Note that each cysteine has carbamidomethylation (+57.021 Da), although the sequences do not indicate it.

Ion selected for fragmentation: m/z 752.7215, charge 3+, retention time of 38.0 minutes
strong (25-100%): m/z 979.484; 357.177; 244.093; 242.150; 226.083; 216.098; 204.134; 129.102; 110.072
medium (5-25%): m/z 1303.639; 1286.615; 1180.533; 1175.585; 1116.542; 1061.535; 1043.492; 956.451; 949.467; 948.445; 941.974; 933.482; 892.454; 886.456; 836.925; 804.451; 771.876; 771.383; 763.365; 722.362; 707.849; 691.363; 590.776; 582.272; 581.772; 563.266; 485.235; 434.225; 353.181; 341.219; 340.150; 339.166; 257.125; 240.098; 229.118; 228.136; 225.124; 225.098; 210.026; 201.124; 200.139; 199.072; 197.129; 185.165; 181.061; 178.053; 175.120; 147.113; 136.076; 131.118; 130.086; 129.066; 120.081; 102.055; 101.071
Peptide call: NEIQVLQQQNQELKETEGK
Confidence: high, 99%
Next best: n/a
Modified residues: none
Theoretical neutral mass: 2255.1394 Da
Precursor error: +1.5 ppm
Source protein: Centrosomal protein of 152 kDa (CEP152, O94986)
Observed mass: 2255.143 Da
Order taken from the database: N1-E2, L6-Q8, T16-E17
Fragment annotation: Q immonium (101.071), E immonium (102.055), y1-H2O (129.102), y1-NH3 (130.086), y1 (147.113), int QV-CO (200.139), y2 (204.134), a2 (216.098), b2-H2O (226.083), int QV (228.136), int IQ (242.150), b2 (244.093), int QQ (257.125), b3-H2O (339.166), b3-NH3 (340.150), int IQV (341.219), b3 (357.177), y4 (434.225), b4 (485.235), y5 (563.266), y6 (691.363), y12-NH3++ (707.849), y13-H2O++ (771.383), y13-NH3++ (771.876), y7 (804.451), y14++ (836.925), y15++ (886.456), y8 (933.482), y16-NH3++ (941.974), y9 (1061.535), y10 (1175.585), y11-NH3 (1286.615), y11 (1303.639)

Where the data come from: Derived from Homo sapiens. enzyme=trypsin. The peptide ions were fragmented by HCD.